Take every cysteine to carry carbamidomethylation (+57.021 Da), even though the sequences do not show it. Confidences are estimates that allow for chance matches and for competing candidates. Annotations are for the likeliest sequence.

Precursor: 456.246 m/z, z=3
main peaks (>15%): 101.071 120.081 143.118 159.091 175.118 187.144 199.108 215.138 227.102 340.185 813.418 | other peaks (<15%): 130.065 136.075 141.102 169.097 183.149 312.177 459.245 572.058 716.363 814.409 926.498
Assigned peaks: 120.081 imm F, 141.102 int. PA-CO, 159.091 imm W, 169.097 int. PA, 175.118 y1, 187.144 a2, 199.108 int. PE-CO, 215.138 b2, 227.102 int. PE, 312.177 y2, 340.185 int. LPE, 459.245 y3, 716.363 y5, 813.418 y6, 926.498 y7
What it could be:
1. TLPELPAWFHR (prob. 0.99)
Elemental formula: C66H95N17O15
Monoisotopic mass: 1365.7194 Da
Matched intensity: 87%
Neutral mass: 1365.716 Da
Order not fixed by the main ion series: T1-L2, P3-E4, A7-W8

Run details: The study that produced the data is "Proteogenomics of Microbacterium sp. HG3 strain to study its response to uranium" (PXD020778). Sample origin: Microbacterium sp. Sample conditions: strain: HG3. The proteins were cleaved with trypsin. The mass spectrometer was Q Exactive HF.